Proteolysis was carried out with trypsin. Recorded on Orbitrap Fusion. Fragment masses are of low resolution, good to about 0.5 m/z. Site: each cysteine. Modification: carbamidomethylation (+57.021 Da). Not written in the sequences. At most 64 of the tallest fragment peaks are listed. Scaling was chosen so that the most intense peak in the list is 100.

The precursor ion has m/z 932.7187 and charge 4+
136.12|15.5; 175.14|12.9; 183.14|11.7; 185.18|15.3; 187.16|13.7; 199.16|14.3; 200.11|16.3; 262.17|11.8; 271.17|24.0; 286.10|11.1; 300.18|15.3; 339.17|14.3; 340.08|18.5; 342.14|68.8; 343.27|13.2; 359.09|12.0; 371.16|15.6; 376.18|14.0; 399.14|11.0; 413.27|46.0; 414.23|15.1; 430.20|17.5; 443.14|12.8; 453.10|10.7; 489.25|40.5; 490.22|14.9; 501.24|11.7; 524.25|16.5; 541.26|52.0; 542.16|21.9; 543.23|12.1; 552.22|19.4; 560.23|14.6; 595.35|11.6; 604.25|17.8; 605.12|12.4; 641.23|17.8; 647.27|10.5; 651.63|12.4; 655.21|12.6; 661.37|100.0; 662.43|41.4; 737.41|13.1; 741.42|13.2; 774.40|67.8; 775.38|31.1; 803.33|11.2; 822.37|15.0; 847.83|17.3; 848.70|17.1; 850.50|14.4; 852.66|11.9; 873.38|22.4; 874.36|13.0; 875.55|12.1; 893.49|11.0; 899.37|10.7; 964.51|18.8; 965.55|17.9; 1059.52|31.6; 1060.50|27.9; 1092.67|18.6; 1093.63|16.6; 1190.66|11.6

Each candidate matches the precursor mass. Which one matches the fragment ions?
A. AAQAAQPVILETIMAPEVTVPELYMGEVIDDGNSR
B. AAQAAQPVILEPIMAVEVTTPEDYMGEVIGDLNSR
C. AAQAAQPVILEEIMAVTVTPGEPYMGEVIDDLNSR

Option B, AAQAAQPVILEPIMAVEVTTPEDYMGEVIGDLNSR. Ion types: b and y; matched: 12 for A, 19 for B and 14 for C.

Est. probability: 0.98
Peak identities: {"175.14": "y1", "262.17": "y2", "376.18": "y3", "489.25": "y4", "604.25": "y5", "661.37": "y6", "774.40": "y7", "873.38": "y8", "1059.52": "y10", "1190.66": "y11", "847.83": "y15++", "271.17": "b3", "342.14": "b4", "413.27": "b5", "541.26": "b6", "737.41": "b8", "850.50": "b9", "1092.67": "b11", "524.25": "b6-NH3", "136.12": "imm(Y)", "414.23": "b5 M+1", "490.22": "y4 M+1", "542.16": "b6 M+1", "662.43": "y6 M+1", "775.38": "y7 M+1", "874.36": "y8 M+1"}